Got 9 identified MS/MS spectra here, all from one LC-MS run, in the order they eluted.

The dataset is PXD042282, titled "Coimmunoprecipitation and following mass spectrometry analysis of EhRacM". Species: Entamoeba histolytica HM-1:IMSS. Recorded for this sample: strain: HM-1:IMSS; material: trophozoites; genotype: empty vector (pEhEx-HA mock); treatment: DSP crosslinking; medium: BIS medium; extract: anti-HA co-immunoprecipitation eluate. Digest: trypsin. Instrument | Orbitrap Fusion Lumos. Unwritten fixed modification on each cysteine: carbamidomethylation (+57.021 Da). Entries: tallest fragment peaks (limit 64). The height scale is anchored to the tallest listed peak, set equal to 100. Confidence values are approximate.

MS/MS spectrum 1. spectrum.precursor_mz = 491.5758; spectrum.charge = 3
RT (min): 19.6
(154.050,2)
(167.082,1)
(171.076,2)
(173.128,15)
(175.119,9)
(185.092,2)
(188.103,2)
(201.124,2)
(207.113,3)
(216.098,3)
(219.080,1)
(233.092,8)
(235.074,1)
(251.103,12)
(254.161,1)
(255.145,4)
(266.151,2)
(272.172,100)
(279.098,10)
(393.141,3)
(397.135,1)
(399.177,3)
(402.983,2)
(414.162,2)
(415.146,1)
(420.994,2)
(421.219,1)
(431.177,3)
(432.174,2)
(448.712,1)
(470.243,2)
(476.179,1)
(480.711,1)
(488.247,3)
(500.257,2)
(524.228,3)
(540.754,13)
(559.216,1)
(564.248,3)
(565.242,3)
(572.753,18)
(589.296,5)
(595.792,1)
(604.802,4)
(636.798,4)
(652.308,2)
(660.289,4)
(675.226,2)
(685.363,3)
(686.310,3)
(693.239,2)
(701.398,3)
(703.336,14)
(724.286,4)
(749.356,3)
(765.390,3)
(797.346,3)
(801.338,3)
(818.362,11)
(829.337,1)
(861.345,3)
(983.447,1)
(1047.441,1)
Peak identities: a2+ = 173.128, y1+ = 175.119, b2+ = 201.124, y6-CH4SO++ = 399.177, y6++ = 431.177, y7-CH4SO++ = 448.712, prec-CH4SO+++ = 470.243, y7++ = 480.711, y4-CH4SO+ = 500.257, y8++ = 524.228, y9-CH4SO++ = 540.754, y9++ = 572.753, y10-CH4SO++ = 604.802, y10++ = 636.798, y5-CH4SO+ = 660.289, y5+ = 724.286, y6-CH4SO+ = 797.346, y6+ = 861.345, y8-CH4SO+ = 983.447, y8+ = 1047.441
Best candidate: SLKPSVHCM(ox)NQR (0.99)
PTMs: oxidation on M9
Mass error: +2.1 ppm
Cleavages seen: 7 of 11
Looks chimeric with: YDNTTDPR/2 at m/z 491.22, with y2+ = 272.172, b2+ = 279.098, b3+ = 393.141, y4+ = 488.247, y5+ = 589.296, y6+ = 703.336, y7+ = 818.362

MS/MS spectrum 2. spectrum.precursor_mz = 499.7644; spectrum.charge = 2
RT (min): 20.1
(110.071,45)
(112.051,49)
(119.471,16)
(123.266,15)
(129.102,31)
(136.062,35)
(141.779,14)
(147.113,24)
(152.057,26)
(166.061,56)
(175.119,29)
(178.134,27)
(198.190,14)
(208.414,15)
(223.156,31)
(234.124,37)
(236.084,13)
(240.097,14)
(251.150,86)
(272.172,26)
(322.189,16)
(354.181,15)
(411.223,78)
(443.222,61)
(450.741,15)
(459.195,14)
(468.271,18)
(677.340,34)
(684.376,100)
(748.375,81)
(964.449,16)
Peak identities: immonium H = 110.071, y1+ = 175.119, a2+ = 223.156, b2+ = 251.150, b3+ = 322.189, y7-CH4SO++ = 411.223, y7++ = 443.222, y5+ = 677.340, y6-CH4SO+ = 684.376, y6+ = 748.375
Best candidate: LHAQNM(ox)LR (0.99)
PTMs: oxidation on M6
Mass error: +1.5 ppm
Cleavages seen: 4 of 7

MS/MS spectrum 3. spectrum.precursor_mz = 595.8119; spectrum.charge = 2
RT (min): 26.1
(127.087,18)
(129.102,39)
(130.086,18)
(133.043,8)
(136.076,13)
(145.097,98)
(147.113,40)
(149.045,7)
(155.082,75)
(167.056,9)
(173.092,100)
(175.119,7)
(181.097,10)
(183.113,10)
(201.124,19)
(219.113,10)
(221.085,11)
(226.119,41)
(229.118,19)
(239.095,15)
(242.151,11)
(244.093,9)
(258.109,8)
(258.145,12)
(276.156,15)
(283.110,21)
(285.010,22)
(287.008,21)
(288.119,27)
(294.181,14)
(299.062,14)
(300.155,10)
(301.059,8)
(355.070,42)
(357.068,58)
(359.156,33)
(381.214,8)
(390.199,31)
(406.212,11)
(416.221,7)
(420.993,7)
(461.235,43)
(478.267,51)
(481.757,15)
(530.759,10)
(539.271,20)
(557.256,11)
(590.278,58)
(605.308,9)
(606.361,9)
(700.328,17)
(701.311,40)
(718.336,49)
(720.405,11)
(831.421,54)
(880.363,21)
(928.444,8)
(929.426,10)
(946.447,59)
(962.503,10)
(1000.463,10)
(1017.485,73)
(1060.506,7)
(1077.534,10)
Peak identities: y1-H2O+ = 129.102, y1-NH3+ = 130.086, y1+ = 147.113, a2+ = 201.124, b2+ = 229.118, y2+ = 294.181, y3+ = 381.214, y7-NH3++ = 416.221, y4-NH3+ = 461.235, y4+ = 478.267, y8++ = 481.757, y9-NH3++ = 530.759, y9++ = 539.271, y5+ = 606.361, y6+ = 720.405, y8+ = 962.503, y9-NH3+ = 1060.506, y9+ = 1077.534
Best candidate: LDNQNKPSFK (0.99)
PTMs: none
Mass error: +0.1 ppm
Cleavages seen: 8 of 9
Looks chimeric with: ATADLQEANEK/2 at m/z 595.29, with b2+ = 173.092, y2+ = 276.156, b4+ = 359.156, y3+ = 390.199, y5+ = 590.278, y6+ = 718.336, y7+ = 831.421, y8+ = 946.447, y9+ = 1017.485

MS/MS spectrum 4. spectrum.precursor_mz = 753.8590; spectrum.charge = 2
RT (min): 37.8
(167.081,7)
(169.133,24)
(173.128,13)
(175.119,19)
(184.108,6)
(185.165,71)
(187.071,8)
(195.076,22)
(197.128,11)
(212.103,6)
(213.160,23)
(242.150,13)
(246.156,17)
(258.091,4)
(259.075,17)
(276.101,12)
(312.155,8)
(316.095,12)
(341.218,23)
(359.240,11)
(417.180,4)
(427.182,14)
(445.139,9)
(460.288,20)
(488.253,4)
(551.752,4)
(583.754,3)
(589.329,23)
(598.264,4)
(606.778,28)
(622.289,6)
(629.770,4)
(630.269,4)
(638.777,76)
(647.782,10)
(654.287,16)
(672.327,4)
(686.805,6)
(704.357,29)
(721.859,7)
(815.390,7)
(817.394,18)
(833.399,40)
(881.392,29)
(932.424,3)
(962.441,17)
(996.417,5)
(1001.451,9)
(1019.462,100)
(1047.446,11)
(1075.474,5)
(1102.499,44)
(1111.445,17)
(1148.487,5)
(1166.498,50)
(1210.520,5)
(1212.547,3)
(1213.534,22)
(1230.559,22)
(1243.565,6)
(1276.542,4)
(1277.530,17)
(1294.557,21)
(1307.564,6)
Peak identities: y1+ = 175.119, a2+ = 185.165, int(GE) = 187.071, b2+ = 213.160, int(IQ) = 242.150, y2+ = 246.156, int(QM(ox)) = 276.101, b3+ = 341.218, y3+ = 359.240, y4+ = 460.288, b4+ = 488.253, y10-CH4SO++ = 551.752, y10++ = 583.754, y5+ = 589.329, y11-H2O++ = 638.777, y11++ = 647.782, y6+ = 704.357, prec-CH4SO++ = 721.859, y7-H2O+ = 815.390, y7+ = 833.399, y8+ = 962.441, y9-H2O+ = 1001.451, y9+ = 1019.462, y10-CH4SO+ = 1102.499, b10+ = 1148.487, y10+ = 1166.498, y11-CH4SO+ = 1230.559, y11-H2O+ = 1276.542, y11-NH3+ = 1277.530, y11+ = 1294.557
Best candidate: VIQM(ox)GEEDETLAR (0.99)
PTMs: oxidation on M4
Mass error: +0.2 ppm
Cleavages seen: 11 of 12

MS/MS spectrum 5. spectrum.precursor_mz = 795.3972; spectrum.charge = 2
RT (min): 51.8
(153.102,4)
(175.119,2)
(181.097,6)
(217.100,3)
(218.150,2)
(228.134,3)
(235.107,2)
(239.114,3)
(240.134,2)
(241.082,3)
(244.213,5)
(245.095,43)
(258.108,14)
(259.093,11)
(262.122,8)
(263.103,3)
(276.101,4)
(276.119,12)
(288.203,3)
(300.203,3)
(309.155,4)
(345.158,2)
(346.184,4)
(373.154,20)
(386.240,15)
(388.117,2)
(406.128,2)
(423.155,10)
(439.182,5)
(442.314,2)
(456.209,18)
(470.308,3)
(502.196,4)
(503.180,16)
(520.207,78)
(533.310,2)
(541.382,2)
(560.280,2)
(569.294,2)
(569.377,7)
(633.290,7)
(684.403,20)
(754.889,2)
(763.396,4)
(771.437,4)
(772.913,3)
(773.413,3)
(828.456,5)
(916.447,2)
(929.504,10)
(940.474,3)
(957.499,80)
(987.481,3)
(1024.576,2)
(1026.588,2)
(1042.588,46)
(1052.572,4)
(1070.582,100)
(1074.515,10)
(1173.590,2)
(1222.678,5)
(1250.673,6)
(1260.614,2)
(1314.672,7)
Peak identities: int(PM(ox)-CO) = 217.100, int(PM(ox)) = 245.095, y2-H2O+ = 258.108, y2-NH3+ = 259.093, int(M(ox)Q) = 276.101, y2+ = 276.119, int(PM(ox)Q) = 373.154, y3-NH3+ = 406.128, y3+ = 423.155, a4+ = 442.314, y4-CH4SO+ = 456.209, b4+ = 470.308, y4-H2O+ = 502.196, y4-NH3+ = 503.180, y4+ = 520.207, a5+ = 541.382, y5-CH4SO+ = 569.294, b5+ = 569.377, y5+ = 633.290, b6+ = 684.403, prec-CH4SO++ = 763.396, b7+ = 771.437, b8+ = 828.456, a9+ = 929.504, b9-NH3+ = 940.474, b9+ = 957.499, a10+ = 1042.588, b10-H2O+ = 1052.572, b10+ = 1070.582, b12-CH4SO+ = 1250.673, b12+ = 1314.672
Best candidate: RVTIVDSGELPM(ox)QE (0.99)
PTMs: oxidation on M12
Mass error: +2.0 ppm
Cleavages seen: 9 of 13
Looks chimeric with: LNTSVSAENIVDGNR/2 at m/z 794.90, with y1+ = 175.119, b2+ = 228.134, y3+ = 346.184, y5+ = 560.280, y8+ = 916.447, y9+ = 987.481, y10+ = 1074.515, y11+ = 1173.590, y12+ = 1260.614

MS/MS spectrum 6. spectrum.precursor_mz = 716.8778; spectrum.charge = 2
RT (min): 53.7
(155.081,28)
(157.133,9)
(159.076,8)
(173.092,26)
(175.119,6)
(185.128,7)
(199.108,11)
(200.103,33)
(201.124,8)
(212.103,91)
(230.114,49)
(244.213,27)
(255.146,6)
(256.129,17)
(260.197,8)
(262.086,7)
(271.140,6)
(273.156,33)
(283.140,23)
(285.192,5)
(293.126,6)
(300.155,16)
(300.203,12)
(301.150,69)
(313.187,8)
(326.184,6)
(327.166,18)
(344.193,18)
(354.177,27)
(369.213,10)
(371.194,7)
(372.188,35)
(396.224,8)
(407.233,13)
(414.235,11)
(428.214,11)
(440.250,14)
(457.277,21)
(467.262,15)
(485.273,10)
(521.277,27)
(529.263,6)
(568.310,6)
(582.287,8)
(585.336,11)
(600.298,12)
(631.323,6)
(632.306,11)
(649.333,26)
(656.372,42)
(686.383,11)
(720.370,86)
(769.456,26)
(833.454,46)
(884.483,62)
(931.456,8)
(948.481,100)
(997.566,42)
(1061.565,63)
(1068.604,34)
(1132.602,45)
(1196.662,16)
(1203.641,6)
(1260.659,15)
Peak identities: b2-H2O+ = 155.081, int(AL-CO) = 157.133, int(TG) = 159.076, b2+ = 173.092, int(AL) = 185.128, int(AQ) = 200.103, b3-H2O+ = 212.103, b3+ = 230.114, y2+ = 260.197, int(NM(ox)) = 262.086, a4+ = 273.156, b4-H2O+ = 283.140, int(ALD) = 300.155, b4+ = 301.150, int(IAQ) = 313.187, a5+ = 344.193, b5-H2O+ = 354.177, int(AALD) = 371.194, b5+ = 372.188, y3+ = 407.233, int(DIAQ) = 428.214, a6+ = 457.277, b6-H2O+ = 467.262, b6+ = 485.273, y4+ = 521.277, b7-H2O+ = 582.287, y5-CH4SO+ = 585.336, b7+ = 600.298, y5-NH3+ = 632.306, y5+ = 649.333, y6-CH4SO+ = 656.372, y6+ = 720.370, y7-CH4SO+ = 769.456, y7+ = 833.454, y8-CH4SO+ = 884.483, y8-NH3+ = 931.456, y8+ = 948.481, y9-CH4SO+ = 997.566, y9+ = 1061.565, y10-CH4SO+ = 1068.604, y10+ = 1132.602, y12-CH4SO+ = 1196.662, y11+ = 1203.641, y12+ = 1260.659
Best candidate: ATGAALDIAQNM(ox)LK (0.99)
PTMs: oxidation on M12
Mass error: +1.3 ppm
Cleavages seen: 11 of 13

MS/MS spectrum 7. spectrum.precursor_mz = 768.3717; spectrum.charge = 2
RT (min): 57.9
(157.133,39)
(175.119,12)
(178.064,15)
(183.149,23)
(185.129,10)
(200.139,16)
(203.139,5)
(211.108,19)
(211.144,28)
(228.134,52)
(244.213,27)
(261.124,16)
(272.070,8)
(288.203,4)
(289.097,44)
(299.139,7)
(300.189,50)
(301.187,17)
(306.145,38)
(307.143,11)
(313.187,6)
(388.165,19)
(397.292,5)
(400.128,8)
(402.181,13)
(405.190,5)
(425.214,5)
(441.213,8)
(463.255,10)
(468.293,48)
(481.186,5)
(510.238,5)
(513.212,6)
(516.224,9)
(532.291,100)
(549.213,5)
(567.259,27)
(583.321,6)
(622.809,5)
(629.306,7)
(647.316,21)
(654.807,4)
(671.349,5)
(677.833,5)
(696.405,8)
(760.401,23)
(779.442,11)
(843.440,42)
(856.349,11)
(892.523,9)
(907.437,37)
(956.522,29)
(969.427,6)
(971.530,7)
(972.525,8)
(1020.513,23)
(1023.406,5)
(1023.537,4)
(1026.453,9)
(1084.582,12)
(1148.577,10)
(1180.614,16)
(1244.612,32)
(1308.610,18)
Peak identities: y1+ = 175.119, a2+ = 200.139, b2-NH3+ = 211.108, b2+ = 228.134, y2+ = 288.203, b3+ = 388.165, int(CQI) = 402.181, y4-CH4SO+ = 468.293, b4+ = 516.224, y4+ = 532.291, int(CQIM(ox)) = 549.213, y5-CH4SO+ = 583.321, y10-CH4SO++ = 622.809, b5+ = 629.306, y5+ = 647.316, y10++ = 654.807, y6-CH4SO+ = 696.405, y6+ = 760.401, y7-CH4SO+ = 843.440, y7+ = 907.437, y8-CH4SO+ = 956.522, y8+ = 1020.513, y9-CH4SO+ = 1084.582, y9+ = 1148.577, y10-CH4SO+ = 1244.612, y10+ = 1308.610
Best candidate: VQCQIM(ox)LDPM(ox)LR (0.99)
PTMs: oxidation on M6 and oxidation on M10
Mass error: -1.1 ppm
Cleavages seen: 9 of 11

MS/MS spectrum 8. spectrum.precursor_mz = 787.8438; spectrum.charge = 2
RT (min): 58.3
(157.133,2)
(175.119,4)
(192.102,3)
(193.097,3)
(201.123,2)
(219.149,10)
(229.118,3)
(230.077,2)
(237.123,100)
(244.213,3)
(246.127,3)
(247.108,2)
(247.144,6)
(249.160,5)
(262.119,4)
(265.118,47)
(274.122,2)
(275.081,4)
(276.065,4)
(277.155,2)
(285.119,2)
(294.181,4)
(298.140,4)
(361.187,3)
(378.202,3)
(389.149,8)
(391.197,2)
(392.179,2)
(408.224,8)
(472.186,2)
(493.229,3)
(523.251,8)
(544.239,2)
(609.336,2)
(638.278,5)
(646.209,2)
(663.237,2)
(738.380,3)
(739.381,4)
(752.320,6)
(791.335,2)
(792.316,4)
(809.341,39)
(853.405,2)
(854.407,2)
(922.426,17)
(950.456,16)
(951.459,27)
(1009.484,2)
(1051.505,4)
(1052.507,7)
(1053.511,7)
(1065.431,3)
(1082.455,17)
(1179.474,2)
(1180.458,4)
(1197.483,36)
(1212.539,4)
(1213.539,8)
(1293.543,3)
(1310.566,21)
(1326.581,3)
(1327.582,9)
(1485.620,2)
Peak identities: int(ID-CO) = 201.123, int(ID) = 229.118, int(ND) = 230.077, a2+ = 237.123, int(CL-CO) = 246.127, b2-H2O+ = 247.108, int(NF) = 262.119, b2+ = 265.118, int(CL) = 274.122, int(DC) = 276.065, y2-NH3+ = 277.155, y2+ = 294.181, b3+ = 378.202, int(IDC) = 389.149, y3-NH3+ = 391.197, int(YID) = 392.179, y3+ = 408.224, b4+ = 493.229, y4+ = 523.251, y5+ = 638.278, y6+ = 752.320, y7-H2O+ = 791.335, y7-NH3+ = 792.316, y7+ = 809.341, y8+ = 922.426, y9-NH3+ = 1065.431, y9+ = 1082.455, y10-H2O+ = 1179.474, y10-NH3+ = 1180.458, y10+ = 1197.483, y11-NH3+ = 1293.543, y11+ = 1310.566
Best candidate: TYIDCLGNDDNFK (0.99)
PTMs: only the fixed ones
Mass error: +0.7 ppm
Cleavages seen: 10 of 12
Looks chimeric with: VFNCTPDETSVFR/2 at m/z 786.36, with y1+ = 175.119, b2+ = 247.144, b3+ = 361.187, y5+ = 609.336, y6+ = 738.380, y7+ = 853.405, y8+ = 950.456, y9+ = 1051.505

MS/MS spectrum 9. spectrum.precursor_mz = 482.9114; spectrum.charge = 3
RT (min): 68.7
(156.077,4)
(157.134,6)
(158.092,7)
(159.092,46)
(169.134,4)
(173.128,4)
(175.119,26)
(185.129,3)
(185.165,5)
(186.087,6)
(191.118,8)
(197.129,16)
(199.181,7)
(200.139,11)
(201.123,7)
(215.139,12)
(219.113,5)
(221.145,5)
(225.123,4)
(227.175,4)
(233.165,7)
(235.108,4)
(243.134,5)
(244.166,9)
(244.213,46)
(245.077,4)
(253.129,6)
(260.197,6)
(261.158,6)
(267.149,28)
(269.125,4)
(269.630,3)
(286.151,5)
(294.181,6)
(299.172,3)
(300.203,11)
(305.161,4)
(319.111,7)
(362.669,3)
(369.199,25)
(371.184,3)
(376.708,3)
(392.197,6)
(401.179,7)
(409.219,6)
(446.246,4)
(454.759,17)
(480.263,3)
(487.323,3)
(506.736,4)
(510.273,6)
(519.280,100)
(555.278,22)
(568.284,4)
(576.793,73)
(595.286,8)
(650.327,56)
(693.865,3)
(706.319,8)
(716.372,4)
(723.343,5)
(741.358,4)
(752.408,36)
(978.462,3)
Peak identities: y1-NH3+ = 158.092, int(PV-CO) = 169.134, y1+ = 175.119, int(PV) = 197.129, int(FS) = 235.108, int(DE) = 245.077, a2+ = 267.149, int(ER) = 286.151, y2-NH3+ = 305.161, y6++ = 376.708, y3-NH3+ = 392.197, int(DER) = 401.179, y3+ = 409.219, y7-NH3++ = 446.246, y7++ = 454.759, y8-H2O++ = 510.273, y8++ = 519.280, y9-NH3++ = 568.284, y9++ = 576.793, y10++ = 650.327, y6+ = 752.408
Best candidate: FFDERPVFSFR (0.99)
PTMs: none
Mass error: +2.2 ppm
Cleavages seen: 7 of 10